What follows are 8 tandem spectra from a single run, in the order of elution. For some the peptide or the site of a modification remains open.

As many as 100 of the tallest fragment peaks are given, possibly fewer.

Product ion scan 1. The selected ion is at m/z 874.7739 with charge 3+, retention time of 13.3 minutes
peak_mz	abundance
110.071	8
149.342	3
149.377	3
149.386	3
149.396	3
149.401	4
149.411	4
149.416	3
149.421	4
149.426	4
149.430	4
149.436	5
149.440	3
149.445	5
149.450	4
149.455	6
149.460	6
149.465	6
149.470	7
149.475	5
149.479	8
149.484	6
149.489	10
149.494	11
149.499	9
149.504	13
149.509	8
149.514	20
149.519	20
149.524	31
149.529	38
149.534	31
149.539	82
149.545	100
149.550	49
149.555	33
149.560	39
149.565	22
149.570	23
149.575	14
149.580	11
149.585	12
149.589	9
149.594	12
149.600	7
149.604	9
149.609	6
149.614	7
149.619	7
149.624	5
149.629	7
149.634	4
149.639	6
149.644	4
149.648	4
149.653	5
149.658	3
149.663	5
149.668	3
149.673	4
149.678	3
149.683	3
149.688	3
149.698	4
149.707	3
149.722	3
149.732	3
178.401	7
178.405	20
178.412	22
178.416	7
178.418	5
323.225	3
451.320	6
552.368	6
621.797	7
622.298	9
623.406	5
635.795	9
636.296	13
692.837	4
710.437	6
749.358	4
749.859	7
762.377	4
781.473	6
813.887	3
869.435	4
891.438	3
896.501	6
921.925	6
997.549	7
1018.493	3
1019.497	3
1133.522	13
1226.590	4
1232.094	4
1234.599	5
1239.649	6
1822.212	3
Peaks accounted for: 451.32 [y1 +K[TMTpro]], 552.37 [y2 +T], 623.41 [y3 +A], 710.44 [y4 +S], 781.47 [y5 +A], 896.50 [y6 +D], 997.55 [y7 +T], 1239.65 [y9 +NQ], 762.38 [b4], 1018.49 [b6 +QQ], 1133.52 [b7 +D], 635.80 [b8^2 +H], 749.36 [b10^2 +LN], 110.07 [imm(H)], 636.30 [b8^2 isotope], 749.86 [b10^2 isotope], 1019.50 [b6 isotope]
Potential peptides:
#1 [TMTpro]-C[Carbamidomethyl]SQ[Ammonia-loss]VQQDHLNQTDASATK[TMTpro], probability 0.35

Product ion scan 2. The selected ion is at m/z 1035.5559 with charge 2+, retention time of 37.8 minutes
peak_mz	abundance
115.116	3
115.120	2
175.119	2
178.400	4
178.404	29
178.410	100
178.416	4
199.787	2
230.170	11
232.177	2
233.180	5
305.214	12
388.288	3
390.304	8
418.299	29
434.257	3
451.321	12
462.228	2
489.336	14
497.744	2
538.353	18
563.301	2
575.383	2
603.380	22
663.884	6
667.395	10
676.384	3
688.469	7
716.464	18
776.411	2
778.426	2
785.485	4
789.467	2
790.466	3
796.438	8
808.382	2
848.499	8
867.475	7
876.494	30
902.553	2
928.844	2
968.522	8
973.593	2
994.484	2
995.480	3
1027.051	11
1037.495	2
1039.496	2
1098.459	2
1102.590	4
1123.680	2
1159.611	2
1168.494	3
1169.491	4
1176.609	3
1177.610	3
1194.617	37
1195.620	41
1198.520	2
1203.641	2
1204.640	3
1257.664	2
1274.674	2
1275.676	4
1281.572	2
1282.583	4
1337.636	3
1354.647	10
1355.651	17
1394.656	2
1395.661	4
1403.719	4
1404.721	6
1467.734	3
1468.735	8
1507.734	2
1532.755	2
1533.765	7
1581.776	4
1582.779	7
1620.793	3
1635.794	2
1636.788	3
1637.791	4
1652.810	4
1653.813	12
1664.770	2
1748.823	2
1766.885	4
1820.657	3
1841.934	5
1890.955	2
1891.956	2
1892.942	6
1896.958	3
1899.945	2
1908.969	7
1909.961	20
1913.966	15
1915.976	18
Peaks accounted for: 451.32 [y1 +K[TMTpro]], 538.35 [y2 +S], 667.40 [y3 +E], 796.44 [y4 +E], 867.48 [y5 +A], 968.52 [y6 +T], 1194.62 [y8 +PE], 1354.65 [y9 +C[Carbamidomethyl]], 1467.73 [y10 +L], 1581.78 [y11 +N], 1652.81 [y12 +A], 418.30 [b1 +[TMTpro]-L], 489.34 [b2 +A], 603.38 [b3 +N], 716.46 [b4 +L], 876.49 [b5 +C[Carbamidomethyl]], 1102.59 [b7 +PE], 1203.64 [b8 +T], 1274.67 [b9 +A], 1403.72 [b10 +E], 1532.76 [b11 +E], 778.43 [y4-H2O], 1176.61 [y8-H2O], 1635.79 [y12-NH3], 390.30 [a1], 575.38 [a3], 688.47 [a4], 848.50 [a5], 1027.05 [prec-NH3^2], 305.21 [tag ion], 1177.61 [y8-H2O isotope], 1195.62 [y8 isotope], 1355.65 [y9 isotope], 1404.72 [b10 isotope], 1582.78 [y11 isotope], 1636.79 [y12-NH3 isotope], 1637.79 [y12-NH3 2nd isotope]
Potential peptides:
#1 [TMTpro]-LANLC[Carbamidomethyl]PETAEESK[TMTpro], probability 0.99
Formula: C76[13C]14H150N18[15N]4O30S
Bonds covered: 11 of 12

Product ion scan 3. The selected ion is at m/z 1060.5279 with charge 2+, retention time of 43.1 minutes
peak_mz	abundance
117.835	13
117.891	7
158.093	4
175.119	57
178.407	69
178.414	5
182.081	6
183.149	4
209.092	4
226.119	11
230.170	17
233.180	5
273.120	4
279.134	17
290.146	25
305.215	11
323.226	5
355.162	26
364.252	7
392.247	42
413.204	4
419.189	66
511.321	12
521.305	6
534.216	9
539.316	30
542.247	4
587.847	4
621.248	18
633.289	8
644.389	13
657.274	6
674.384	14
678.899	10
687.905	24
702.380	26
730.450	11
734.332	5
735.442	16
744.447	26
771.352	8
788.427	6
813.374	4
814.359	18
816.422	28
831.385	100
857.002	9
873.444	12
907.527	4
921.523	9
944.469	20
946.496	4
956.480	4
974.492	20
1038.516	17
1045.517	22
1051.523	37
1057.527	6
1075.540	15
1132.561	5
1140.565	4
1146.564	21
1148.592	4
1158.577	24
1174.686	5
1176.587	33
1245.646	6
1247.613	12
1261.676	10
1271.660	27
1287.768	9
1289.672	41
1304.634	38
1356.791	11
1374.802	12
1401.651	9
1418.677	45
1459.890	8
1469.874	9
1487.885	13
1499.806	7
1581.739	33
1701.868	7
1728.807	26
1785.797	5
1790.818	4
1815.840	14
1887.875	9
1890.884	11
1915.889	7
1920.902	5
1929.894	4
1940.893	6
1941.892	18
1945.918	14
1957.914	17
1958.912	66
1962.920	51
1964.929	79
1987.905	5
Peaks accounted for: 175.12 [y1 +R], 290.15 [y2 +D], 419.19 [y3 +E], 534.22 [y4 +D], 621.25 [y5 +S], 734.33 [y6 +I], 831.39 [y7 +P], 944.47 [y8 +L], 1045.52 [y9 +T], 1146.56 [y10 +T], 1247.61 [y11 +T], 1304.63 [y12 +G], 1418.68 [y13 +N], 1581.74 [y14 +Y], 1728.81 [y15 +F], 392.25 [b1 +[TMTpro]-S], 539.32 [b2 +F], 702.38 [b3 +Y], 816.42 [b4 +N], 873.44 [b5 +G], 974.49 [b6 +T], 1075.54 [b7 +T], 1176.59 [b8 +T], 1289.67 [b9 +L], 1499.81 [b11 +PI], 1701.87 [b13 +SD], 158.09 [y1-NH3], 273.12 [y2-NH3], 813.37 [y7-H2O], 814.36 [y7-NH3], 1401.65 [y13-NH3], 521.31 [b2-H2O], 956.48 [b6-H2O], 1057.53 [b7-H2O], 1158.58 [b8-H2O], 1271.66 [b9-H2O], 364.25 [a1], 511.32 [a2], 674.38 [a3], 788.43 [a4], 946.50 [a6], 1148.59 [a8], 1261.68 [a9], 1051.52 [prec-H2O^2], 413.20 [internal-PISD], 542.25 [internal-PISDE], 657.27 [internal-PISDED], 305.22 [tag ion]
Potential peptides:
#1 [TMTpro]-SFYNGTTTLPISDEDR, probability 0.99
Formula: C86[13C]7H143N21[15N]2O33
Bonds covered: 15 of 15

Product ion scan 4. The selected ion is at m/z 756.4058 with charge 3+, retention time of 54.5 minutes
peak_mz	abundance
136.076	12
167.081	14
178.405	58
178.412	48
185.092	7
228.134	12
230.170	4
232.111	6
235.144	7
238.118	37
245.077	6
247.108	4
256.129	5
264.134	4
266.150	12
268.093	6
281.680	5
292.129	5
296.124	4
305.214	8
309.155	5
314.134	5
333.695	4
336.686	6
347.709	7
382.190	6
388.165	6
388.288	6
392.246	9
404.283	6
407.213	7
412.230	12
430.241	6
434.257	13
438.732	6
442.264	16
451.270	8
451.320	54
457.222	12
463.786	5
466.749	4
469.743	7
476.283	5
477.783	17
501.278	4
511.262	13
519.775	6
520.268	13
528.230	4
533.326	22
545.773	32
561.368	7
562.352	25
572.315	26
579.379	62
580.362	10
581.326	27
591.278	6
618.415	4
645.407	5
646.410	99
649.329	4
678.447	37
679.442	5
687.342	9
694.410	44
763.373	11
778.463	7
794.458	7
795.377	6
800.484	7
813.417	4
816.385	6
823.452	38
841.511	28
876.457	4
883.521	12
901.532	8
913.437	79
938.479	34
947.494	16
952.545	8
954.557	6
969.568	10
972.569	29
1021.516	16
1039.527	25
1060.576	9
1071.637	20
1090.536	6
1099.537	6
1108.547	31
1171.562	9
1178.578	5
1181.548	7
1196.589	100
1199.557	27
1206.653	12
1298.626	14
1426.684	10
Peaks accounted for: 430.24 [y4], 501.28 [y5 +A], 572.32 [y6 +A], 687.34 [y7 +D], 816.39 [y8 +E], 913.44 [y9 +P], 457.22 [y9^2], 1099.54 [y11 +SV], 1196.59 [y12 +P], 404.28 [b1 +[TMTpro]-V], 533.33 [b2 +E], 646.41 [b3 +L], 800.48 [b5 +PG], 901.53 [b6 +T], 972.57 [b7 +A], 1071.64 [b8 +V], 412.23 [y4-H2O], 1178.58 [y12-H2O], 883.52 [b6-H2O], 954.56 [b7-H2O], 618.42 [a3], 238.12 [internal-PGT-H2O], 256.13 [internal-PGT], 305.21 [tag ion]
Potential peptides:
#1 [TMTpro]-VELPGTAVPSVPEDAAPASR, probability 0.90
Formula: C93[13C]7H164N24[15N]2O33
Bonds covered: 14 of 19
Probable co-eluting peptide: [TMTpro]-EFLEDTC[Carbamidomethyl]VQYVQK[TMTpro] (3+), giving 451.32 [y1], 579.38 [y2], 581.33 [b2], 678.45 [y3], 694.41 [b3], 823.45 [b4], 841.51 [y4], 938.48 [b5], 969.57 [y5], 1039.53 [b6], 1199.56 [b7], 1298.63 [b8], 1426.68 [b9]

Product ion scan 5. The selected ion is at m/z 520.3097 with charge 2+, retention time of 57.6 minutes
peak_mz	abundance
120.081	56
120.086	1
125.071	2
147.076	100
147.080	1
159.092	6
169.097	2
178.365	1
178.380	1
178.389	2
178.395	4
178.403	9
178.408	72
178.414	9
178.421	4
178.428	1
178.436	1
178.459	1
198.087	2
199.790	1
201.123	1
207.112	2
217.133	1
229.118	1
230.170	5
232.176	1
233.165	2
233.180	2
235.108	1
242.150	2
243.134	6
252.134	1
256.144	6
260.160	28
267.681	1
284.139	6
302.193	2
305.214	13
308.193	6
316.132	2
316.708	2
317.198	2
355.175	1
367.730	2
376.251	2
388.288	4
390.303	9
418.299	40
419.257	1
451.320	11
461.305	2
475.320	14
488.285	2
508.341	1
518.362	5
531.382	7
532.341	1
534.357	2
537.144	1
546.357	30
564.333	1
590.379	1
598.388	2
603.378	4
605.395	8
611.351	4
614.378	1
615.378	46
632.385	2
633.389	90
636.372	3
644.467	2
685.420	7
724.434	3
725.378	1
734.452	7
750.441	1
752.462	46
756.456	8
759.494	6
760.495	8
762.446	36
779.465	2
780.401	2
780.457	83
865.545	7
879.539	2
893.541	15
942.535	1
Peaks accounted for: 147.08 [y1 +Q], 260.16 [y2 +L], 418.30 [b1 +[TMTpro]-I], 475.32 [b2 +G], 546.36 [b3 +A], 633.39 [b4 +S], 780.46 [b5 +F], 893.54 [b6 +L], 242.15 [y2-H2O], 243.13 [y2-NH3], 615.38 [b4-H2O], 762.45 [b5-H2O], 390.30 [a1], 518.36 [a3], 605.40 [a4], 752.46 [a5], 865.55 [a6], 207.11 [internal-SF-CO], 235.11 [internal-SF], 120.08 [imm(F)], 305.21 [tag ion]
Potential peptides:
#1 [TMTpro]-IGASFLQ, probability 0.98
Formula: C42[13C]7H79N9[15N]2O13
Bonds covered: 6 of 6

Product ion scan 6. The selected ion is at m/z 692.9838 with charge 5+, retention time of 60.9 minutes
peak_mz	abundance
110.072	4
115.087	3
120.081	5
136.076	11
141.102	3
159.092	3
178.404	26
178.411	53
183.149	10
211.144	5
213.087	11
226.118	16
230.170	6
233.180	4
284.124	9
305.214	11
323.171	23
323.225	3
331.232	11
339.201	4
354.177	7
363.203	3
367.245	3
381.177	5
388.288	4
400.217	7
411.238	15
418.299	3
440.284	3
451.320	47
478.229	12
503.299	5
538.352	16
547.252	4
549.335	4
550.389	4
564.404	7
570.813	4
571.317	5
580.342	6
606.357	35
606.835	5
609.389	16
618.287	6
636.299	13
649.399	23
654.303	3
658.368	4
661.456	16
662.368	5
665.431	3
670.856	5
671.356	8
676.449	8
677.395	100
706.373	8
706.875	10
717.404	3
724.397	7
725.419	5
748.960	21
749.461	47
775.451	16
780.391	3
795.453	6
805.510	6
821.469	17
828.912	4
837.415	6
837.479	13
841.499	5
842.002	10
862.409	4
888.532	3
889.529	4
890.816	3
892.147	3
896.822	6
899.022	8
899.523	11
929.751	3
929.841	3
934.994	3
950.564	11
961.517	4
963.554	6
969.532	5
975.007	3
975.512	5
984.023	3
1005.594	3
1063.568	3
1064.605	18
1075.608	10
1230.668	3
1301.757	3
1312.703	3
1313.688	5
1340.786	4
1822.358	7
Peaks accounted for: 451.32 [y1 +K[TMTpro]], 538.35 [y2 +S], 609.39 [y3 +A], 821.47 [y5 +PD], 411.24 [y5^2], 748.96 [y11^2], 841.50 [y13^2 +GQ], 549.34 [b2 +[TMTpro]-PF], 606.36 [b3 +G], 677.40 [b4 +A], 649.40 [a4], 226.12 [internal-GAP], 284.12 [internal-PAD], 323.17 [internal-GAPP], 339.20 [internal-QPL], 354.18 [internal-PQQ], 363.20 [internal-APPP], 367.25 [internal-PLR], 381.18 [internal-PPAD], 478.23 [internal-PPPAD], 676.45 [internal-PLRPLV], 120.08 [imm(F)], 305.21 [tag ion], 842.00 [y13^2 isotope]
Potential peptides:
#1 [TMTpro]-PFGAPPPADSAPQQNGQPLRPLVPDASK[TMTpro], probability 0.90
Formula: C143[13C]14H248N38[15N]4O45
Bonds covered: 9 of 27

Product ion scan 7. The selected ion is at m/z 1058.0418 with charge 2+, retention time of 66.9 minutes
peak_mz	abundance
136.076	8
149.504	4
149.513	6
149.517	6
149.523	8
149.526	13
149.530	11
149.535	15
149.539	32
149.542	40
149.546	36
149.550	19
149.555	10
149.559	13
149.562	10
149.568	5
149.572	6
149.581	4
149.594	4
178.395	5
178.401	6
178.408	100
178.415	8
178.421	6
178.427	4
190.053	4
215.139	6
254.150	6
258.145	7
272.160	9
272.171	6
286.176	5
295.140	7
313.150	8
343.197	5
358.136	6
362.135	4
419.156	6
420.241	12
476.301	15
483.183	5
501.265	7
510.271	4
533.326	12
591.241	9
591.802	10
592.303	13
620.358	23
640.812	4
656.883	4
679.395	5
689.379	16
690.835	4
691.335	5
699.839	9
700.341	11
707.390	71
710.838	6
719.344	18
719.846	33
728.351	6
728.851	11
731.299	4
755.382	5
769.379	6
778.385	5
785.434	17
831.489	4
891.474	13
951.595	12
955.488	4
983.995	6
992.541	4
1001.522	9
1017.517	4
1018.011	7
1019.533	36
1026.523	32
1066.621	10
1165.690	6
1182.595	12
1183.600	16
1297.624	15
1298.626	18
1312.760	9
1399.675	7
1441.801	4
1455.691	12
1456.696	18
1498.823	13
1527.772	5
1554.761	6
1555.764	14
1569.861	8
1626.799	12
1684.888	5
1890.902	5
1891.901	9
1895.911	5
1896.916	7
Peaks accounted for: 420.24 [b1 +[TMTpro]-D], 533.33 [b2 +L], 620.36 [b3 +S], 707.39 [b4 +S], 891.47 [b6 +PS], 1019.53 [b7 +Q], 1182.60 [b8 +Y], 1297.62 [b9 +D], 1455.69 [b11 +TG], 1554.76 [b12 +V], 258.15 [y3-H2O], 689.38 [b4-H2O], 1001.52 [b7-H2O], 679.40 [a4], 254.15 [internal-LTG-H2O], 272.16 [internal-LTG], 286.18 [internal-ALT], 295.14 [internal-PSQ-H2O], 313.15 [internal-PSQ], 343.20 [internal-ALTG], 591.24 [internal-PSQYD], 136.08 [imm(Y)], 1183.60 [b8 isotope], 1298.63 [b9 isotope], 1456.70 [b11 isotope]
Potential peptides:
#1 [TMTpro]-DLSSPSQYDTGVALTGLS, probability 0.99
Formula: C85[13C]7H148N20[15N]2O34
Bonds covered: 10 of 17

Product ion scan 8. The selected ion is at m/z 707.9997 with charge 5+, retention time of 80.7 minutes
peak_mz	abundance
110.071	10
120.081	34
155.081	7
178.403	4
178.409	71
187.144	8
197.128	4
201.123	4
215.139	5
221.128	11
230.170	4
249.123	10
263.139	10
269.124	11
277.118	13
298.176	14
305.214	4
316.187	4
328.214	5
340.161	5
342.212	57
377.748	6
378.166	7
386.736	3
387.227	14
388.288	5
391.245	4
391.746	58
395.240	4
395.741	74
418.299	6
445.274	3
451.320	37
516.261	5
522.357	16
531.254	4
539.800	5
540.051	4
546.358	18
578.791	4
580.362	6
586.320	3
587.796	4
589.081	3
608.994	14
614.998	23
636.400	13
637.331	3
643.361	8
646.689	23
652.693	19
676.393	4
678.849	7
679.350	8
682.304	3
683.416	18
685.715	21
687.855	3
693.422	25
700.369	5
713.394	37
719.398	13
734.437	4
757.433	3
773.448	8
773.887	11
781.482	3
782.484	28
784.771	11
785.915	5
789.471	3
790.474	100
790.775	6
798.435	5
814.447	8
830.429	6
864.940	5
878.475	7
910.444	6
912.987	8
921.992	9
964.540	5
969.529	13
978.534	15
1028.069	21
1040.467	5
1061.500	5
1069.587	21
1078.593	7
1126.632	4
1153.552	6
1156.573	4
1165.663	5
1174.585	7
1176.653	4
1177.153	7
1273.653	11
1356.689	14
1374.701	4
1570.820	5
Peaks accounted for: 451.32 [y1 +K[TMTpro]], 522.36 [y2 +A], 636.40 [y3 +N], 693.42 [y4 +G], 790.47 [y5 +P], 395.74 [y5^2], 445.27 [y6^2 +V], 418.30 [b1 +[TMTpro]-L], 546.36 [b2 +Q], 683.42 [b3 +H], 342.21 [b3^2], 782.48 [b4 +V], 391.75 [b4^2], 1165.66 [b8], 814.45 [b12^2], 878.48 [b13^2 +Q], 921.99 [b14^2 +S], 615.00 [b14^3], 978.53 [b15^2 +I], 652.69 [b15^3], 1028.07 [b16^2 +V], 685.72 [b16^3], 1078.59 [b17^2 +T], 719.40 [b17^3], 790.78 [b19^3 +IT], 676.39 [y4-NH3], 773.45 [y5-NH3], 387.23 [y5-NH3^2], 912.99 [b14-H2O^2], 969.53 [b15-H2O^2], 1069.59 [b17-H2O^2], 1126.63 [b18-NH3^2], 1176.65 [b19-H2O^2], 1177.15 [b19-NH3^2], 155.08 [internal-PG], 187.14 [internal-TI-CO], 197.13 [internal-VP], 201.12 [internal-SI], 215.14 [internal-TI], 221.13 [internal-TF-CO], 249.12 [internal-TF], 269.12 [internal-PGN], 277.12 [internal-FE], 298.18 [internal-TIT-H2O], 316.19 [internal-TIT], 340.16 [internal-PGNA], 378.17 [internal-TFE], 110.07 [imm(H)], 120.08 [imm(F)], 305.21 [tag ion]
Potential peptides:
#1 [TMTpro]-LQHVPGTQPHLDQSIVTITFEVPGNAK[TMTpro] as its M+1 isotope, probability 0.99
Formula: C147[13C]14H258N38[15N]4O46
Bonds covered: 18 of 26

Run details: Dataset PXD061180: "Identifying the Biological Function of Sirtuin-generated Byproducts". Species: Homo sapiens. Sample conditions: strain: HCT116; material: cell lysate; extract: soluble fraction after 48-58 °C heat gradient; multiplexed treatments: water control, O-acetyl-ADP-ribose, ADP-ribose, nicotinamide, NAD, AMP (1 mM each). enzyme=trypsin. Mass spectrometer: Orbitrap Fusion Lumos. Fragmentation method: HCD.